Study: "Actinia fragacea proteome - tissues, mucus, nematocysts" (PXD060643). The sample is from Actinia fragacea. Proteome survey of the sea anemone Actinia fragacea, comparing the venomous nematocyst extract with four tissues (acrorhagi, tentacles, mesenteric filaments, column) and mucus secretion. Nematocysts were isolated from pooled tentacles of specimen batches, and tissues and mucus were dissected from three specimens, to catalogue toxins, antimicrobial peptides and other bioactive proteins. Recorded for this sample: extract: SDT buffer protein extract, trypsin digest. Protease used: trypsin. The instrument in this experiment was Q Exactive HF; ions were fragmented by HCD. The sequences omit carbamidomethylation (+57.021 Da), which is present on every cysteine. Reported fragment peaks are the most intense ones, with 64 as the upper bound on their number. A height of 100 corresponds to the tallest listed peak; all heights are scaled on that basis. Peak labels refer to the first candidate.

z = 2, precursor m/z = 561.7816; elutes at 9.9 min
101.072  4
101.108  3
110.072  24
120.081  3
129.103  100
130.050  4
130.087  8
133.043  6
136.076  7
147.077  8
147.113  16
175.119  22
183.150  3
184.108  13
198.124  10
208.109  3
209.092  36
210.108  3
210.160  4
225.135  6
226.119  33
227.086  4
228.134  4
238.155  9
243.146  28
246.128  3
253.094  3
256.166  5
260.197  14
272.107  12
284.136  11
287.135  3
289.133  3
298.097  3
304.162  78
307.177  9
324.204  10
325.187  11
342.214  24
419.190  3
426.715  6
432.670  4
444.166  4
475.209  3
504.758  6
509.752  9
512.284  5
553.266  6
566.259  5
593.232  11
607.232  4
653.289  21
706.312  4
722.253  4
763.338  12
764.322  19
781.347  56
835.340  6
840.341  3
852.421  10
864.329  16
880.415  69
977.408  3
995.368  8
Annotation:
175.119,y1
304.162,y2
419.190,y3
566.259,y4
653.289,y5
781.347,y6
880.415,y7
504.758,y8 2+
243.146,b2
342.214,b3
287.135,y2-NH3
763.338,y6-H2O
764.322,y6-NH3
225.135,b2-H2O
226.119,b2-NH3
324.204,b3-H2O
325.187,b3-NH3
553.266,parent-NH3 2+
228.134,internal VQ
101.072,imm. Q
101.108,imm. K
120.081,imm. F
Ranking: {"NKVQSFDER": 0.99}
Elemental formula: C47H75N15O17
Monoisotopic mass: 1121.5465 Da
Precursor error: +1.9 ppm
Intensity explained: 50%
Measured neutral mass: 1121.549 Da
Residues whose order the peaks leave open: none